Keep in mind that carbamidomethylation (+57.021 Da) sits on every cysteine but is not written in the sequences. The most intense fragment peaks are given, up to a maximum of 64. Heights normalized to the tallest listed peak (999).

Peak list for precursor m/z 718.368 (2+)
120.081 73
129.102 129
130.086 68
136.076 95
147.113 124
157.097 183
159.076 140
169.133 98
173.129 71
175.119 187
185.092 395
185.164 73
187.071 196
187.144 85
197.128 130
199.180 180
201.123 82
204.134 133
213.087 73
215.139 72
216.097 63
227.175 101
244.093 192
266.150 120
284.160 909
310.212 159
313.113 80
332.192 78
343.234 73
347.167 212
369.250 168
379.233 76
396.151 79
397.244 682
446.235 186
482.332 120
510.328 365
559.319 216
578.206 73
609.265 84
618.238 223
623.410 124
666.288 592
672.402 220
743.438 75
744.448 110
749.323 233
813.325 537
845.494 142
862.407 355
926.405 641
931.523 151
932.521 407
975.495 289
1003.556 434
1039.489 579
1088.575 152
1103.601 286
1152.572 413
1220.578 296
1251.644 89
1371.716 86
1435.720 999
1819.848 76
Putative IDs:
- SPVLLLM(+15.99)GGGM(+31.99)GAGK: 85%
Modified residues: oxidation on M7 and dioxidation on M11 | Formula: C60H106N16O20S2 | Calculated mass: 1434.7211 Da | Matched intensity: 66% | Backbone bonds with an ion: 10 of 14 | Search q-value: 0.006
Ion assignments: 129.102 = y1-H2O; 130.086 = y1-NH3; 147.113 = y1; 157.097 = a2; 169.133 = internal PV-CO; 185.092 = b2; 197.128 = internal PV; 199.180 = internal LL-CO; 204.134 = y2; 227.175 = internal LL; 266.150 = b3-H2O; 284.160 = b3; 310.212 = internal PVL; 332.192 = y4; 369.250 = a4; 379.233 = b4-H2O; 397.244 = b4; 482.332 = a5; 510.328 = b5; 609.265 = y7; 623.410 = b6; 666.288 = y8; 749.323 = y9-CH4SO; 813.325 = y9; 862.407 = y10-CH4SO; 926.405 = y10; 975.495 = y11-CH4SO; 1039.489 = y11; 1088.575 = y12-CH4SO; 1152.572 = y12; 1251.644 = y13; 1435.720 = precursor

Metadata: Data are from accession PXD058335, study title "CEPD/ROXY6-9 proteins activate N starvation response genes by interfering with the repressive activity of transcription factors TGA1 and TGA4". Sample organism: Arabidopsis thaliana. Sample conditions: strain: Col-0; material: root; treatment: biotin 150 µM, 1 h; extract: streptavidin pull-down of biotinylated proteins. Peptides were produced with trypsin as the protease. The peptides were measured on Q Exactive HF. Charge deconvolution was applied to those fragments whose charge was readable.